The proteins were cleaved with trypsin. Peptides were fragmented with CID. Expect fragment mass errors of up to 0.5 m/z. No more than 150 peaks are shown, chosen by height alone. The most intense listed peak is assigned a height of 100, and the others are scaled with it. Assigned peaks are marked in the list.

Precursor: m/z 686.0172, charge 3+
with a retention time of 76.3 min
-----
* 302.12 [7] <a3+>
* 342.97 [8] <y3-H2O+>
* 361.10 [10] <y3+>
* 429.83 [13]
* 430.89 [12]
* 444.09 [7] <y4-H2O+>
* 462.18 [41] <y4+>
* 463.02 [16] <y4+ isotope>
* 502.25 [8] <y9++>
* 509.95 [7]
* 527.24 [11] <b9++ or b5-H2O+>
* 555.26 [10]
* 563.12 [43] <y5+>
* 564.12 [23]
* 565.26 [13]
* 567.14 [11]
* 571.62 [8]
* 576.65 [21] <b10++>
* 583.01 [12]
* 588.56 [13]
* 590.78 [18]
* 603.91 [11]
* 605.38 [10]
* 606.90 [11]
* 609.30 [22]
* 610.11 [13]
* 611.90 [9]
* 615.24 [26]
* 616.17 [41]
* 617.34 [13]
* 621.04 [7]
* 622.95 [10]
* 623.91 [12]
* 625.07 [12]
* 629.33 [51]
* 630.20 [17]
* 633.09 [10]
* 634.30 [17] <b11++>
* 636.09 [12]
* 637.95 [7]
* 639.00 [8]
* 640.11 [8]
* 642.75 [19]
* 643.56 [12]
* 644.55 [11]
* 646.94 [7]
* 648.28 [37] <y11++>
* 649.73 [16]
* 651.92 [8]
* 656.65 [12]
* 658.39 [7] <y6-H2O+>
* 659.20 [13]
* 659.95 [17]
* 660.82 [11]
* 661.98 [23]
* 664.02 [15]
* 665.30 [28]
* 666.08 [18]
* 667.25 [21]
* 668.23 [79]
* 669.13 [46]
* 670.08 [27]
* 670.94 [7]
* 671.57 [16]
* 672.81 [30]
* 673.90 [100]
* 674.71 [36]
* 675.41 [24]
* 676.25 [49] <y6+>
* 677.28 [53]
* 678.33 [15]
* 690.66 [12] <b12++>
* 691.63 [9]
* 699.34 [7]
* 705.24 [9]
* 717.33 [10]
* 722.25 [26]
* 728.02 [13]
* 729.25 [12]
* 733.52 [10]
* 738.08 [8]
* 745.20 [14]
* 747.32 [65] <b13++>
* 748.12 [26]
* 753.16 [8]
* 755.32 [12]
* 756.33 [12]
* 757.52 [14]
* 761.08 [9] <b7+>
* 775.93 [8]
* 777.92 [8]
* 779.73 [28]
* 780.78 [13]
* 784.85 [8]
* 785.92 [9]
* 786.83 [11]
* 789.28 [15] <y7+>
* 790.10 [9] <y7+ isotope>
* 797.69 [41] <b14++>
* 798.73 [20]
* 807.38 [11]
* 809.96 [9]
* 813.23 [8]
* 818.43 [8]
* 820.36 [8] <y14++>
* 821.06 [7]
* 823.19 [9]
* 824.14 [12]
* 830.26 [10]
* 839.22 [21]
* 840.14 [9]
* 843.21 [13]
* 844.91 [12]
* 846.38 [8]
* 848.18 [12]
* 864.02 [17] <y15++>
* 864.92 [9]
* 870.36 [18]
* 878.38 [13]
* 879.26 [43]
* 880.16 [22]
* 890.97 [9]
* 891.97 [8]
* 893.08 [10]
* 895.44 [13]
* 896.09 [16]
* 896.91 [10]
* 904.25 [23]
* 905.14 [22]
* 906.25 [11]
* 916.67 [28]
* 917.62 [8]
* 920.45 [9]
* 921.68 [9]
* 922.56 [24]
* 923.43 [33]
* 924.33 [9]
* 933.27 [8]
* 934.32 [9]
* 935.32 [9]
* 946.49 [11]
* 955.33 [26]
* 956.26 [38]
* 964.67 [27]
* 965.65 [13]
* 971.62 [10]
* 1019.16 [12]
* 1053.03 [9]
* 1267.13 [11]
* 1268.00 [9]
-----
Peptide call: ETVSQTDYEVDLITTLTK [99%]
Mods: none
Theoretical neutral mass: 2055.0259 Da
Intensity explained: 18%
Bond coverage: 10 of 17
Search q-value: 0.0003